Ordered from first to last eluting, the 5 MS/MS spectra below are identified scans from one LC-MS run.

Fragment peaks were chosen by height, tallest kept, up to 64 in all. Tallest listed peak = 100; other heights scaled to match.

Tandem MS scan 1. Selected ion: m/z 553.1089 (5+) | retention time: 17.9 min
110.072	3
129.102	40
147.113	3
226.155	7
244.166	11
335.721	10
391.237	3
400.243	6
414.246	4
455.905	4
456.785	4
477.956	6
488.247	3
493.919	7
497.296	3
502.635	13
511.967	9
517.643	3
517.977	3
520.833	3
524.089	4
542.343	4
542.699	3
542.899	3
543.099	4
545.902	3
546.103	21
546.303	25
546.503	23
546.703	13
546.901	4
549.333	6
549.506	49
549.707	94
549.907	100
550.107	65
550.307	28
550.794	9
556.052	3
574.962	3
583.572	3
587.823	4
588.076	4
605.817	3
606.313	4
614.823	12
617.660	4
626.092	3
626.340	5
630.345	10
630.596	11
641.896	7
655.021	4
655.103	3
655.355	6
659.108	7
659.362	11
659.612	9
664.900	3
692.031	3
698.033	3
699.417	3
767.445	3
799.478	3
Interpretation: KREKKELKLENHQENSRNQKPK
Confidence: secure, 99%
What each peak is:
* 110.072 = imm H
* 129.102 = y1-H2O
* 147.113 = y1
* 226.155 = y2-H2O
* 244.166 = y2
* 335.721 = b5(2+)
* 391.237 = b6-H2O(2+)
* 400.243 = b6(2+)
* 414.246 = b3
* 455.905 = y11(3+)
* 456.785 = b7(2+)
* 493.919 = y12(3+)
* 511.967 = b12(3+)
* 520.833 = b8(2+)
* 542.343 = b4
* 549.506 = p-H2O(5+)
* 549.707 = p-NH3(5+)
* 549.907 = p-NH3(5+) iso1
* 550.107 = p-NH3(5+) iso2
* 550.307 = p-NH3(5+) iso3
* 550.794 = y9(2+)
* 605.817 = y10-H2O(2+)
* 606.313 = y10-NH3(2+)
* 614.823 = y10(2+)
* 641.896 = b10(2+)
* 655.021 = y16(3+)
* 655.355 = y16(3+) iso1
* 698.033 = y17(3+)
* 767.445 = b12(2+)
* 799.478 = b6

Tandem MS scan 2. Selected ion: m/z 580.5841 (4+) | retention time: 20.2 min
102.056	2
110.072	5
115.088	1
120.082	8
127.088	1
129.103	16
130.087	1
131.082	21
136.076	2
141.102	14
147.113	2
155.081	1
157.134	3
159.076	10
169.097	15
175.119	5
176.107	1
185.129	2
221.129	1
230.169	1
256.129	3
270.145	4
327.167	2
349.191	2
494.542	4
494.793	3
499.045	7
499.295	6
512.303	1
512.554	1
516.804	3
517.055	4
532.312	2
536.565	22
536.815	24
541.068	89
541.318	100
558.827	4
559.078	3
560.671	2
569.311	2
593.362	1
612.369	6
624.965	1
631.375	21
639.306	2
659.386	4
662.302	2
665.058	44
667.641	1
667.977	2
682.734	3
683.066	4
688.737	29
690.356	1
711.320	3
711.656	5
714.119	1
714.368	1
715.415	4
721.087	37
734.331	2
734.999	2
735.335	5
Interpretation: SAPATGGVKKPHRYRPGTVALR
Confidence: probable, 90%
What each peak is:
* 110.072 = imm H
* 131.082 = a2
* 136.076 = imm Y
* 159.076 = b2
* 175.119 = y1
* 256.129 = b3
* 270.145 = internal-PAT
* 327.167 = b4
* 516.804 = y9(2+)
* 541.068 = y20(4+)
* 541.318 = y20(4+) iso1
* 558.827 = y21(4+)
* 559.078 = y21(4+) iso1
* 593.362 = y15(3+)
* 612.369 = y16(3+)
* 631.375 = y17(3+)
* 665.058 = y18(3+)
* 688.737 = y19(3+)
* 721.087 = y20(3+)

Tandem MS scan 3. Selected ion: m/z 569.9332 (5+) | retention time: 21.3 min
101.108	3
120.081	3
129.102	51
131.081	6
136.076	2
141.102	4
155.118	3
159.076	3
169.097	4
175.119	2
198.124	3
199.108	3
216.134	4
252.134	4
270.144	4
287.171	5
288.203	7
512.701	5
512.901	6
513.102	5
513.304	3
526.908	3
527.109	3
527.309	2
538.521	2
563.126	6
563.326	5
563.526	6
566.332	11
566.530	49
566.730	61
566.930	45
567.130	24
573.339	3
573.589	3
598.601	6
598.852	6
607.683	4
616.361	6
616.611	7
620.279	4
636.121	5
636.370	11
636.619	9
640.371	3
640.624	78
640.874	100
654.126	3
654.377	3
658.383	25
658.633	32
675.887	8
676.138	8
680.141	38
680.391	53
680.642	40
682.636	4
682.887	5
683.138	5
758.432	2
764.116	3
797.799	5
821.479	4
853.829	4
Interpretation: KSAPATGGVKKPHRYRPGTVALREIR
Confidence: probable, 90%
What each peak is:
* 101.108 = a1
* 136.076 = imm Y
* 175.119 = y1
* 198.124 = b2-H2O
* 199.108 = b2-NH3
* 216.134 = b2
* 270.144 = b3-NH3
* 287.171 = b3
* 288.203 = y2
* 512.701 = y23(5+)
* 512.901 = y23(5+) iso1
* 513.102 = y23(5+) iso2
* 513.304 = b11(2+)
* 526.908 = y24(5+)
* 527.109 = y24(5+) iso1
* 527.309 = y24(5+) iso2
* 566.332 = p-H2O(5+)
* 566.530 = p-NH3(5+)
* 566.730 = p-NH3(5+) iso1
* 566.930 = p-NH3(5+) iso2
* 567.130 = p-NH3(5+) iso3
* 607.683 = y15(3+)
* 758.432 = b22(3+)
* 764.116 = y20(3+)
* 797.799 = y21(3+)
* 821.479 = y22(3+)
* 853.829 = y23(3+)

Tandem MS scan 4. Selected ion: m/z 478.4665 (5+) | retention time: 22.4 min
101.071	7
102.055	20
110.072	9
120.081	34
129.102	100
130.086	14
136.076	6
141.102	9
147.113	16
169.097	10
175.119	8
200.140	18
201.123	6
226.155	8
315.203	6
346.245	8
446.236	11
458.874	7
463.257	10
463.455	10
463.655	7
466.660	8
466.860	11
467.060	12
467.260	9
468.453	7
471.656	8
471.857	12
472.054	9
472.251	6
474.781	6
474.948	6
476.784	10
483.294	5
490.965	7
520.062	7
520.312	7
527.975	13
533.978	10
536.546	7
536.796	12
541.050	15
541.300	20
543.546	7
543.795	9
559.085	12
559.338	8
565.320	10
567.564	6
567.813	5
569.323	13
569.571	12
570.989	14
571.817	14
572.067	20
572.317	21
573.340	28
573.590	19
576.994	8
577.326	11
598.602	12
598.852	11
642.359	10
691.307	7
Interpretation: NIREFEEEKVKRQNEIAKK
Confidence: probable, 90%
What each peak is:
* 101.071 = imm Q
* 102.055 = imm E
* 120.081 = imm F
* 129.102 = y1-H2O
* 130.086 = y1-NH3
* 147.113 = y1
* 200.140 = a2
* 346.245 = y3
* 490.965 = y12(3+)
* 533.978 = y13(3+)
* 576.994 = y14(3+)
* 577.326 = y14(3+) iso1

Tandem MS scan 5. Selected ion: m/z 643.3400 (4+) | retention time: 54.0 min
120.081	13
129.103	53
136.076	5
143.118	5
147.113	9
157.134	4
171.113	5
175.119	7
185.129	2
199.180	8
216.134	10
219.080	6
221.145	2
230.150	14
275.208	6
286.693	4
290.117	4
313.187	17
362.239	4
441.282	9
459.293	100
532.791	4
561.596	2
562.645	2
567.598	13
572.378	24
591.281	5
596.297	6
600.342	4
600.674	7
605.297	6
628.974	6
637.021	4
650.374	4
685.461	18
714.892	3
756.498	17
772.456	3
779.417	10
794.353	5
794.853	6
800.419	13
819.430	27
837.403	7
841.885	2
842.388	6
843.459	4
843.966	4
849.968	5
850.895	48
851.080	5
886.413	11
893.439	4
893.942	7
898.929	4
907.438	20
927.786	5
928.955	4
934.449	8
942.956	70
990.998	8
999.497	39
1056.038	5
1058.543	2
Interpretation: LGNDFHTNKRVC[Carbamidomethyl]EEIAIIPSKK as its M+1 isotope
Confidence: probable, 90%
What each peak is:
* 120.081 = imm F
* 129.103 = y1-H2O
* 143.118 = a2
* 147.113 = y1
* 157.134 = internal-IA-CO
* 171.113 = b2
* 185.129 = internal-IA
* 216.134 = internal-SK
* 221.145 = y4-H2O(2+)
* 230.150 = y4(2+)
* 275.208 = y2
* 286.693 = y5(2+)
* 313.187 = internal-PSK
* 362.239 = y3
* 441.282 = y4-H2O
* 459.293 = y4
* 567.598 = b14(3+)
* 572.378 = y5
* 605.297 = b15(3+)
* 628.974 = b16(3+)
* 685.461 = y6
* 756.498 = y7
* 800.419 = y20(3+)
* 819.430 = y21(3+)
* 841.885 = b14-H2O(2+)
* 842.388 = b14-NH3(2+)
* 850.895 = b14(2+)
* 898.929 = b15-NH3(2+)
* 907.438 = b15(2+)
* 934.449 = b16-NH3(2+)
* 942.956 = b16(2+)
* 999.497 = b17(2+)
* 1056.038 = b18(2+)

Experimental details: Biological source: Homo sapiens. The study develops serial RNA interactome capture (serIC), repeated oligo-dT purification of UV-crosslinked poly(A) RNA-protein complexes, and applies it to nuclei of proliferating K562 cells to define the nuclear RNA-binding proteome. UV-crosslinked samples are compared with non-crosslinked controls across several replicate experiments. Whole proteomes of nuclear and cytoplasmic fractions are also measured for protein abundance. Protease used: trypsin. Fragmentation = HCD.